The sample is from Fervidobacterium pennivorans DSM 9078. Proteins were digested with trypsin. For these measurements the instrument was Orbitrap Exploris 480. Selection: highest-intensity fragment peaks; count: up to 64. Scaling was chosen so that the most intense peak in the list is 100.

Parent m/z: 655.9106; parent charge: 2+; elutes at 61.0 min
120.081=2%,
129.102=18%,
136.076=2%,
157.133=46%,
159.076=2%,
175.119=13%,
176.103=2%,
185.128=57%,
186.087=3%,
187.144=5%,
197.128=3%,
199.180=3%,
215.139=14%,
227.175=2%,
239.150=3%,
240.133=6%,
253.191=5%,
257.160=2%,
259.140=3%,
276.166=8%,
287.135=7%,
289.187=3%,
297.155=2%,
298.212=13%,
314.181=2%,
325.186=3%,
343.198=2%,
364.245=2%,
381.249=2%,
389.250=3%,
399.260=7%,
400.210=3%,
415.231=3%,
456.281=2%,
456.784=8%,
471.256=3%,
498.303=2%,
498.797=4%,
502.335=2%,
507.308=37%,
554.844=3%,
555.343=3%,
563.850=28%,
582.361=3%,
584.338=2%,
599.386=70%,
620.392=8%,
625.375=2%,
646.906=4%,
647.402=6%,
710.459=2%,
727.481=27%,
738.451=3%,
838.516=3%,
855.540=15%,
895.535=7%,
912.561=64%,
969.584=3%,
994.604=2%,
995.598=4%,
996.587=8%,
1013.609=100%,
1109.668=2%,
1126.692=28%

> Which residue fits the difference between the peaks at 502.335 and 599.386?
The residue matching the gap of 97.051 is proline (P), residue mass 97.053.

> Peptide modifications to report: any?
The answer is no.

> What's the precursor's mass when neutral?
Taking the proton mass 1.00728 off the m/z and then multiplying by 2 gives 1309.807 Da.

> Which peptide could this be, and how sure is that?
1) ALITGQKPLITR | 0.99

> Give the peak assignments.
a2 at 157.133, int TG at 159.076, y1 at 175.119, b2 at 185.128, int GQ at 186.087, int IT-CO at 187.144, int IT-H2O at 197.128, int LI-CO at 199.180, int IT at 215.139, int LI at 227.175, int QK at 257.160, y2-NH3 at 259.140, y2 at 276.166, int TGQ at 287.135, b3 at 298.212, int GQK at 314.181, y6²⁺ at 364.245, b4-H2O at 381.249, y3 at 389.250, b4 at 399.260, int TGQK at 415.231, b5 at 456.281, y8²⁺ at 456.784, y9-H2O²⁺ at 498.303, y9-NH3²⁺ at 498.797, y4 at 502.335, y9²⁺ at 507.308, y10-H2O²⁺ at 554.844, y10-H2O²⁺ 13C at 555.343, y10²⁺ at 563.850, y5-NH3 at 582.361, b6 at 584.338, y5 at 599.386, y11²⁺ at 620.392, prec-H2O²⁺ at 646.906, prec-NH3²⁺ at 647.402, y6-NH3 at 710.459, y6 at 727.481, y7-NH3 at 838.516, y7 at 855.540, y8-NH3 at 895.535, y8 at 912.561, y9-H2O at 995.598, y9-NH3 at 996.587, y9 at 1013.609, y10-NH3 at 1109.668, y10 at 1126.692

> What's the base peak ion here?
Peak m/z 1013.609 -> y9: the last 9 residues (TGQKPLITR), charge 1+.

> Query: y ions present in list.
y1, y2, y3, y4, y5, y6, y7, y8, y9, y10 and y11.

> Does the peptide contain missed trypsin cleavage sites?
Missed sites: 0.

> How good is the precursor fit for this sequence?
From the calculated m/z, 655.9114, an error of -1.2 ppm follows.